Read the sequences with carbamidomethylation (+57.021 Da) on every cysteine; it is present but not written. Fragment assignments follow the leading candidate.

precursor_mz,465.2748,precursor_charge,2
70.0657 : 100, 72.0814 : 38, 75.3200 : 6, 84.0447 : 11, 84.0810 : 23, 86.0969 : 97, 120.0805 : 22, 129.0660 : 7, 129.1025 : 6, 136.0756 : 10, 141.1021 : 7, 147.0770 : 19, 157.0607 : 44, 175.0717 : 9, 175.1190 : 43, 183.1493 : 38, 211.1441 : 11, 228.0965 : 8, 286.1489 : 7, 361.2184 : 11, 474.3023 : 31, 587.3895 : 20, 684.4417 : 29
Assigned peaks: [(175.12, "y_1+ +R"), (361.22, "y_3+ +SV"), (474.30, "y_4+ +L"), (587.39, "y_5+ +L"), (684.44, "y_6+ +P"), (175.07, "b_2+ +SS"), (157.06, "b_2-H2O+"), (228.10, "b_3-H2O+"), (147.08, "a_2+"), (183.15, "int PL-CO"), (211.14, "int PL"), (70.07, "imm(P)"), (72.08, "imm(V)"), (86.10, "imm(L/I)")]
ID: SSAPLLSVR - near certain, 99%
Chemical formula: C40H72N12O13; Precursor error: +0.9 ppm; Bonds covered: 6 of 8; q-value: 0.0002; Neutral mass: 928.535 Da

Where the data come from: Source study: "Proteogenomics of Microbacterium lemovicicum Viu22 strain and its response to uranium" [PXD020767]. Sample species: Microbacterium sp. LEw-1055. Recorded for this sample: strain: Viu22. Cleavage enzyme: trypsin. The spectra were recorded on Q Exactive HF.